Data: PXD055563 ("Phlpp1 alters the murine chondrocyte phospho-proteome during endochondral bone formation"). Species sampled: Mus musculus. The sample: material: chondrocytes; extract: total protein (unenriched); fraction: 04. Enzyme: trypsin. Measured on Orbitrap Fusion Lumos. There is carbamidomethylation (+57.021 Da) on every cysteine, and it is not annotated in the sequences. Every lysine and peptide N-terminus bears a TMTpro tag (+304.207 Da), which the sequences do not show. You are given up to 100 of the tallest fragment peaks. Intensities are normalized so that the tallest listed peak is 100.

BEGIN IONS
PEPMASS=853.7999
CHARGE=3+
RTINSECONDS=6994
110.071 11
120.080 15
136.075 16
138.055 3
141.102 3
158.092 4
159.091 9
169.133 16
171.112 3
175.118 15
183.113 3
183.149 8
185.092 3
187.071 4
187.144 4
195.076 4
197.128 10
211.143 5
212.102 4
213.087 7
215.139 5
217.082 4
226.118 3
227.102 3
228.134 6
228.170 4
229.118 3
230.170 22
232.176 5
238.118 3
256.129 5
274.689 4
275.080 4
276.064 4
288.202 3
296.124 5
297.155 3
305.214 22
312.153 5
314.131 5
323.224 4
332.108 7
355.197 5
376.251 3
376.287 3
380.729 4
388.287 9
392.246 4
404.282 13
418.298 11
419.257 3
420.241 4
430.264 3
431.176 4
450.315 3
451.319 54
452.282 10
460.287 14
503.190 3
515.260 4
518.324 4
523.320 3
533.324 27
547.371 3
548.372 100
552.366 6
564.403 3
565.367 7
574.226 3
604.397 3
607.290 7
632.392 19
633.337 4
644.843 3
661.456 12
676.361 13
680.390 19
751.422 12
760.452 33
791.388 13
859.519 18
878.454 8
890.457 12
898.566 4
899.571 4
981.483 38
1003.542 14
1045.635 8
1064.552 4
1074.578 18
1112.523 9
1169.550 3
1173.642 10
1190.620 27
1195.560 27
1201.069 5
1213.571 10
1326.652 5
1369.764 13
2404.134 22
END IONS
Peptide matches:
1. VEVQVSEDPVVALVDTDATLR (99%)
Modifications: only the fixed ones
Molecular formula: C105[13C]7H188N26[15N]2O39
Calculated mass: 2558.3764 Da
Precursor mass error: +0.6 ppm
Explained intensity: 31%
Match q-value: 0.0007
Species: Mus musculus
Residues whose order the peaks leave open: S6-D8, P9-V10, T16-D17, A18-T19
Fragment ions:
158.092 y1-NH3
175.118 y1
288.202 y2
305.214 tag ion
312.153 internal-DPV
332.108 internal-SED
376.287 a1
404.282 b1
431.176 internal-VSED
460.287 y4
533.324 b2
604.397 a3
632.392 b3
676.361 y6
760.452 b4
791.388 y7
859.519 b5
890.457 y8
1003.542 y9
1074.578 y10
1173.642 y11
1190.620 b8
1369.764 y13